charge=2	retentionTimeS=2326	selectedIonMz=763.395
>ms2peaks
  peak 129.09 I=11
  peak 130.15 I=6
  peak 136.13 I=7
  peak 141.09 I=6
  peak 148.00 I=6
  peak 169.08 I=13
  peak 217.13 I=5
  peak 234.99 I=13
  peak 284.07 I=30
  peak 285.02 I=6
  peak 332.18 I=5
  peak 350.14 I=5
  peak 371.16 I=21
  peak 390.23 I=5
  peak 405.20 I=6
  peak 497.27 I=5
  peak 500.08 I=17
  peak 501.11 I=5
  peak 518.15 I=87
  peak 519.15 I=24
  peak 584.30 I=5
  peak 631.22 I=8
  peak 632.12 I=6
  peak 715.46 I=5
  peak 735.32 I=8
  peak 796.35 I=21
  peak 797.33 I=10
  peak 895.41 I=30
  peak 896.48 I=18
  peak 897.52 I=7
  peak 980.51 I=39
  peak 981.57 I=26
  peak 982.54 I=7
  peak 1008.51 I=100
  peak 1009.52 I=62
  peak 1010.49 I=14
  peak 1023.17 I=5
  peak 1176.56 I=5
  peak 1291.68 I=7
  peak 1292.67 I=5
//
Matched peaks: {"y1": 148.00, "y2": 234.99, "y3": 350.14, "y5": 518.15, "y6": 631.22, "b4": 497.27, "b5": 584.30, "b7": 796.35, "b8": 895.41, "b9": 1008.51, "b11": 1176.56, "b12": 1291.68, "y2-H2O": 217.13, "y3-H2O": 332.18, "y5-H2O": 500.08, "a1": 129.09, "a9": 980.51, "y5 isotope": 519.15, "b7 isotope": 797.33, "b8 isotope": 896.48, "b9 isotope": 1009.52, "b12 isotope": 1292.67}
Match: RIVQSPDVIPADSE
Est. probability: 0.99
Other candidates: nothing close
Formula: C65H108N18O24 | Theoretical neutral mass: 1524.7784 Da | Intensity explained: 73% | Cleavages seen: 8 of 13 | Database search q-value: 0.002

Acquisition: Digestion was done with trypsin. MS2 spectra: HCD, acquired on Orbitrap Fusion. Fragment masses are of low resolution, good to about 0.5 m/z.